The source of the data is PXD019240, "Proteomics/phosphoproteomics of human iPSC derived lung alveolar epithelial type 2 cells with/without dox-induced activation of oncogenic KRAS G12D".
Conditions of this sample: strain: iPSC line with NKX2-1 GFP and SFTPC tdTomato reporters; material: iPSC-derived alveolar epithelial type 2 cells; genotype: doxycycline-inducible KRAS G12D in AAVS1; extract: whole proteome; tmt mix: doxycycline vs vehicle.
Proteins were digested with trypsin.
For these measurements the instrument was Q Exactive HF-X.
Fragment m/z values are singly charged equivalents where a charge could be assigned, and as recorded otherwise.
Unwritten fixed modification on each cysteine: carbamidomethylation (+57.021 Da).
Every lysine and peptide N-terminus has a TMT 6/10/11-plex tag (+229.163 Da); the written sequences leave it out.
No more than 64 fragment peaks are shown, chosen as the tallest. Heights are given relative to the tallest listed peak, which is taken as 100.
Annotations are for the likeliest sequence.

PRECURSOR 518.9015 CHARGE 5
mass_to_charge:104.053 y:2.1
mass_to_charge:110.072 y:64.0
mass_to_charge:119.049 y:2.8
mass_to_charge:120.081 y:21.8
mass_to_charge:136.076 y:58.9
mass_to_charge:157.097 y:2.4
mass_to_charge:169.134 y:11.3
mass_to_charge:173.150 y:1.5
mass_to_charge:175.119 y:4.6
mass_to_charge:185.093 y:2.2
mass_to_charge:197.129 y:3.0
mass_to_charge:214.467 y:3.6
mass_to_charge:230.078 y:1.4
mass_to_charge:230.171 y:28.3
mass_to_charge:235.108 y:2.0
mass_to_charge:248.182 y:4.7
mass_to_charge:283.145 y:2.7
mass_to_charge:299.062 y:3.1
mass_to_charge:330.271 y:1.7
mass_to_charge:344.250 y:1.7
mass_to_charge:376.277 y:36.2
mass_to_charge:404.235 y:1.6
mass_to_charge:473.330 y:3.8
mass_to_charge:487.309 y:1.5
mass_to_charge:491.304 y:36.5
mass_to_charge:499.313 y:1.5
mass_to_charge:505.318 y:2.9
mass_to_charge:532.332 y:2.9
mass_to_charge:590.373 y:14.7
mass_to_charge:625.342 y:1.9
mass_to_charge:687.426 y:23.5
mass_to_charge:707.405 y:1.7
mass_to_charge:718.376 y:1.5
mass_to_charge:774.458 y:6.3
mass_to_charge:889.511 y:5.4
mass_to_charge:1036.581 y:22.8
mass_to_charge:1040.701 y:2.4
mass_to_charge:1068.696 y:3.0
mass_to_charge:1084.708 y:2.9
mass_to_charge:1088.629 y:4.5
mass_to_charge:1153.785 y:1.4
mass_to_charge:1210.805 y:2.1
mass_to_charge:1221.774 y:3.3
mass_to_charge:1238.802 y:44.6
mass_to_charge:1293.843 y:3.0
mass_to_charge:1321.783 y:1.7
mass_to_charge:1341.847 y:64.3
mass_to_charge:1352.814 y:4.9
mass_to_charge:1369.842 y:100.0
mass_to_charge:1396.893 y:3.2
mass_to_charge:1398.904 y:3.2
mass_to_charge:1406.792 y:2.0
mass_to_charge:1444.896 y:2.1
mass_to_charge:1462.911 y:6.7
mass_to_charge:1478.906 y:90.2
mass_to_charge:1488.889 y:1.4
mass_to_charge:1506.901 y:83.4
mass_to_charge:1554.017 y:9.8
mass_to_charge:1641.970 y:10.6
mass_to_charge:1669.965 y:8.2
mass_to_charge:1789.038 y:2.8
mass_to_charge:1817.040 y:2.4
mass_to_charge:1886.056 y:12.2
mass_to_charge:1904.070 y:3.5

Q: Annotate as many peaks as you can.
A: 376.277 y1 +K, 491.304 y2 +D, 590.373 y3 +V, 687.426 y4 +P, 774.458 y5 +S, 1068.696 b5, 1238.802 b7 +IG, 1369.842 b8 +M, 1506.901 b9 +H, 1669.965 b10 +Y, 1817.040 b11 +F, 1904.070 b12 +S, 1221.774 b7-NH3, 1352.814 b8-NH3, 1488.889 b9-H2O, 1886.056 b12-H2O, 1040.701 a5, 1210.805 a7, 1341.847 a8, 1478.906 a9, 1641.970 a10, 1789.038 a11, 157.097 int SP-CO, 169.134 int PV-CO, 185.093 int SP, 197.129 int PV, 235.108 int FS, 487.309 int EK, 104.053 Imm-M, 110.072 Imm-H, 120.081 Imm-F, 136.076 Imm-Y, 230.171 cleaved tag

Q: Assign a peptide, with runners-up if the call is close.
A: RPEKVIGMHYFSPVDK (0.99)

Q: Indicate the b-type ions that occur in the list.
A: b5, b7, b8, b9, b10, b11 and b12.